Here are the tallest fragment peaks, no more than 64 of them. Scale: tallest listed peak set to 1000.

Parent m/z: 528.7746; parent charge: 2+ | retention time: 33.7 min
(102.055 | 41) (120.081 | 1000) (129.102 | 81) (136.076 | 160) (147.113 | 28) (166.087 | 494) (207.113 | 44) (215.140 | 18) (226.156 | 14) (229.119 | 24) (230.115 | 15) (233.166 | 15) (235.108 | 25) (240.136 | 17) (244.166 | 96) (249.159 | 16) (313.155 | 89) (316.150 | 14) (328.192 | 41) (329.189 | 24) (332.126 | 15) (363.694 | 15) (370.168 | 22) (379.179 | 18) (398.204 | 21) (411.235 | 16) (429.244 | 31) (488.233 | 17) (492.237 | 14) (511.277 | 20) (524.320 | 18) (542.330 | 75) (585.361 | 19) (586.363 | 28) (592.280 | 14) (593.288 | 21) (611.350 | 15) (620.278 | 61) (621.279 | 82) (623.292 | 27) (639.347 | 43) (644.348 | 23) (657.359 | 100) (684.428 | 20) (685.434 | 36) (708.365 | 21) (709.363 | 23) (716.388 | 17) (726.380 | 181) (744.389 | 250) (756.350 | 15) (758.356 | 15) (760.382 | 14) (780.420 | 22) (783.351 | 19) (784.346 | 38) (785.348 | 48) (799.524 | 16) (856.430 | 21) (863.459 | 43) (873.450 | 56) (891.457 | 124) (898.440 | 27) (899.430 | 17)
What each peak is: 166.087: y1 +F | 313.155: y2 +F | 429.244: b4 | 542.330: b5 +L | 657.359: b6 +D | 744.389: b7 +S | 891.457: b8 +F | 240.136: b2-NH3 | 411.235: b4-H2O | 524.320: b5-H2O | 639.347: b6-H2O | 726.380: b7-H2O | 363.694: b7-H2O^2 | 873.450: b8-H2O | 863.459: a8 | 207.113: internal-SF-CO | 215.140: internal-TL | 229.119: internal-LD | 235.108: internal-SF | 316.150: internal-LDS | 120.081: imm F
Proposed peptide: KQATLDSFF
Match confidence: confident
Could also be: none
Modified residues: none
Precursor error: +5.6 ppm
Share of listed intensity explained: 67%
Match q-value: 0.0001
Protein: Replication factor C large subunit (rfcL, Q6M0E9)
Protein positions: 478-486
Precursor neutral mass: 1055.535 Da
Order taken from the database: K1-T4

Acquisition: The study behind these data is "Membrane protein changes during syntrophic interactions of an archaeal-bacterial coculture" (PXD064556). The study's record names Nitratidesulfovibrio vulgaris str. Hildenborough and Methanococcus maripaludis S2. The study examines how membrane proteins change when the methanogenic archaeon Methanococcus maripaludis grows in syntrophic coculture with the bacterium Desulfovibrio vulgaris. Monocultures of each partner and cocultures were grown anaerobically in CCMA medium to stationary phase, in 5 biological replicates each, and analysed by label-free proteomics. Recorded for this sample: treatment: monoculture; material: whole cells; medium: CCMA medium, anaerobic, 37 °C; time: stationary phase. Protease used: trypsin. The instrument was Orbitrap Exploris 480, and the fragmentation method was HCD.